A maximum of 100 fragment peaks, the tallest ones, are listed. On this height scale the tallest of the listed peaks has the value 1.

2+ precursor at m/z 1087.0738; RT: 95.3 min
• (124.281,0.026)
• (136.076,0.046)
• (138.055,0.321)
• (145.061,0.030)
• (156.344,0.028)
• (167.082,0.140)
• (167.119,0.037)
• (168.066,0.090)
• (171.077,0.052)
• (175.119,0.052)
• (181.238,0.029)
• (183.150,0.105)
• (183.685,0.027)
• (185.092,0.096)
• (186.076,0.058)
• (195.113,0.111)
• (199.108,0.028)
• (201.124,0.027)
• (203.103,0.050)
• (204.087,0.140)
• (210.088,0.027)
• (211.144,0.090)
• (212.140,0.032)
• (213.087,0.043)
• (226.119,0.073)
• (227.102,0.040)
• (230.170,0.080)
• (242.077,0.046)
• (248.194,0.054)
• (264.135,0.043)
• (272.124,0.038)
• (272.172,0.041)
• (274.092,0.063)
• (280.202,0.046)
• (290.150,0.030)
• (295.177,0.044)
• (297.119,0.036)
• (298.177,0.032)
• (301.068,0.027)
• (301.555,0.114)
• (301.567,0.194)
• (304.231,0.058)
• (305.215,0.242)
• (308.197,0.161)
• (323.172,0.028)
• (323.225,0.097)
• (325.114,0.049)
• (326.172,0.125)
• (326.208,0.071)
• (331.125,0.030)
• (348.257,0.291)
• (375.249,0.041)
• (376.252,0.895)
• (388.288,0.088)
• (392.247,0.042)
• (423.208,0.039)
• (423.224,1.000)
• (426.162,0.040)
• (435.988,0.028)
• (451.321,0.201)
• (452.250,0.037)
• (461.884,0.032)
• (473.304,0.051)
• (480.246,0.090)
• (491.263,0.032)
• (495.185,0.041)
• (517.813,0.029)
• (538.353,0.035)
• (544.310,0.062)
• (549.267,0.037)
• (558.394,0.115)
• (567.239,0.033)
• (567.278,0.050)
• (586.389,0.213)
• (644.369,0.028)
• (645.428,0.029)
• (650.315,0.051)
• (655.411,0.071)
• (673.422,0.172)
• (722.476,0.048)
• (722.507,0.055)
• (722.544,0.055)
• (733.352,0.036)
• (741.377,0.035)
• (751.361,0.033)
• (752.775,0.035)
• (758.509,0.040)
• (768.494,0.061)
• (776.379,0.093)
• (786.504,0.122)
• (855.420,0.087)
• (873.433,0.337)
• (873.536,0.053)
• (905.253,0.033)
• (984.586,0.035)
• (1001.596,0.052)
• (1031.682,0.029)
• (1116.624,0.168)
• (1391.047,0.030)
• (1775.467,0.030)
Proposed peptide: (+304.21)-APISLSQDPSPPLNGSTTS
Reliability: high
Mods: a TMTpro tag on the N-terminus
Precursor mass error: +4.4 ppm
Matched intensity: 37%
Observed mass: 2172.133 Da
Order not shown by the fragments: P9-S10, P12-S19
Matched peaks: 298.18 int. PIS; 305.22 whole tag; 308.20 int. PPL; 331.13 int. SQD; 348.26 a1; 376.25 b1; 473.30 b2; 558.39 a3; 586.39 b3; 645.43 a4; 655.41 b4-H2O; 673.42 b4; 758.51 a5; 768.49 b5-H2O; 776.38 y8; 786.50 b5; 855.42 y9-H2O; 873.43 y9; 873.54 b6; 1001.60 b7; 1116.62 b8

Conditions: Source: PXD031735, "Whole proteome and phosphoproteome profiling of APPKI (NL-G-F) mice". The sample was obtained from Mus musculus. Conditions of this sample: material: brain. Digested with trypsin. Fragmentation was carried out by HCD, with Q Exactive HF as the instrument.